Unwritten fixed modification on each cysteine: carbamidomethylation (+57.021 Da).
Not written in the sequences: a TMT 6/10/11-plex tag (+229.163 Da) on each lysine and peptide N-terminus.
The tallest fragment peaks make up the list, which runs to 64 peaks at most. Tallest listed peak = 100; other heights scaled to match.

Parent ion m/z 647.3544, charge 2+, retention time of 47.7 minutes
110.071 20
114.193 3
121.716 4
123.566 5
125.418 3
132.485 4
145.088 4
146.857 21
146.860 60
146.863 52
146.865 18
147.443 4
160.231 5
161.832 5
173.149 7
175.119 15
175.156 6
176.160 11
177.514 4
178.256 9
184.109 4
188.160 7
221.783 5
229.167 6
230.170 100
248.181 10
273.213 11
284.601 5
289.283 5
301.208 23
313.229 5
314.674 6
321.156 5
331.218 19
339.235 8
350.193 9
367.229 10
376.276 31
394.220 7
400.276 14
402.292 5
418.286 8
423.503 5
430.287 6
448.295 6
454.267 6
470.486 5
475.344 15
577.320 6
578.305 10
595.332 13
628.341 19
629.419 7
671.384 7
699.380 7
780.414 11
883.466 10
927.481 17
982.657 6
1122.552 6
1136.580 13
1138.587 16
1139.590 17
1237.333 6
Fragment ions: Imm-H = 110.071, y(1) = 175.119, whole tag = 230.170, a(1) = 339.235, b(4)^2 = 350.193, b(1) = 367.229, y(3)-17 = 394.220, y(5)-18 = 577.320, y(5)-17 = 578.305, y(5) = 595.332, b(3) = 628.341, a(4) = 671.384, b(4) = 699.380, y(7) = 780.414, b(6) = 883.466, y(8) = 927.481
Best match: HFNAPSHVR (0.99)
Molecular formula: C55[13C]4H89N18[15N]O14
Theoretical neutral mass: 1292.6941 Da
Precursor mass error: +0.1 ppm
Explained intensity: 35%
Cleavages seen: 6 of 8
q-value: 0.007
Precursor neutral mass: 1292.694 Da
Order not fixed by the main ion series: P5-S6, H7-V8

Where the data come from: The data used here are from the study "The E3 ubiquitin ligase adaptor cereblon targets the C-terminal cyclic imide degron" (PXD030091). Species in the dataset: Homo sapiens and Bos taurus. The study maps C-terminal cyclic imide post-translational modifications in proteins and tests whether the E3 ligase adaptor cereblon recognises them as degrons. Proteomes of tissues (red blood cells, bovine lens) and human cell lines were profiled by TMT-labelled quantitative proteomics to see how cereblon regulates these modifications globally. The sample: strain: HEK293T; material: cells. Cleaved with trypsin. Instrument: Orbitrap Fusion Lumos (fragmentation by HCD).